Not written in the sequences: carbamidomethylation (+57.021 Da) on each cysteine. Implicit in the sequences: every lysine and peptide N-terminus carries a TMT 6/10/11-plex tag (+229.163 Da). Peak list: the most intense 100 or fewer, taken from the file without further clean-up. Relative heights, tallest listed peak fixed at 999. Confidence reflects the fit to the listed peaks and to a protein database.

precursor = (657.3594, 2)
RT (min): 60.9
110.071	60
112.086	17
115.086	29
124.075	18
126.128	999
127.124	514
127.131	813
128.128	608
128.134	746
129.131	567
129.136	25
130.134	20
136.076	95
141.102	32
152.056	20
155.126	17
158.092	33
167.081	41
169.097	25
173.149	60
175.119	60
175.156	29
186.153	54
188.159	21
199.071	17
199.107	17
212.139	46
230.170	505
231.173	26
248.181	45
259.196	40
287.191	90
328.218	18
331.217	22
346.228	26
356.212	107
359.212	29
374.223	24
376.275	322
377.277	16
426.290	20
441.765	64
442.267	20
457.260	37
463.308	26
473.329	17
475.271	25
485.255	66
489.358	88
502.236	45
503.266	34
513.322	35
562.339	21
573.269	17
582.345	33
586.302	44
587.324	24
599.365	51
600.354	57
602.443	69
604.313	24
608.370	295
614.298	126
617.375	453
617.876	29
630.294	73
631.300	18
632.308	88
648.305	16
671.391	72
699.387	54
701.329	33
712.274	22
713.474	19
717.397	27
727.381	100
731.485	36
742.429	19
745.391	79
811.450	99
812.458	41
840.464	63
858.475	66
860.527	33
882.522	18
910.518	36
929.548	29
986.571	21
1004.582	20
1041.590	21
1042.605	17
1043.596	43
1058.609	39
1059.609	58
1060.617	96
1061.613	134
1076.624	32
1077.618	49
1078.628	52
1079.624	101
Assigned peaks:
376.275 y1 +K
489.358 y2 +I
602.443 y3 +L
731.485 y4 +E
860.527 y5 +E
287.191 b1 +G
712.274 b4 +S[Phospho]EE
713.474 y4-H2O
929.548 y6-H3PO4
356.212 b2-H3PO4
485.255 b3-H3PO4
614.298 b4-H3PO4
727.381 b5-H3PO4
840.464 b6-H3PO4
259.196 a1
608.370 precursor-H3PO4²⁺
230.170 intact tag
126.128 reporter
127.124 reporter
127.131 reporter
128.128 reporter
128.134 reporter
129.131 reporter
129.136 reporter
130.134 reporter
231.173 intact tag 13C
377.277 y1 13C
Assignment: GS[Phospho]EELIK
Confidence: 85%
Runners-up: GS[Phospho]EELLK (confidence 10%)
These differ only by I and L, which have the same mass.
Error: -0.2 ppm
Intensity explained: 65%

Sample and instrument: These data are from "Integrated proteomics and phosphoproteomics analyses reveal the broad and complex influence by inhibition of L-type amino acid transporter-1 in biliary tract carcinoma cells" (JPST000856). Taxon: Homo sapiens. Experimental condition: strain: HuCCT1; material: biliary tract cancer cells; extract: IMAC phosphopeptide enrichment. Digest: trypsin. Spectra were acquired on Q Exactive.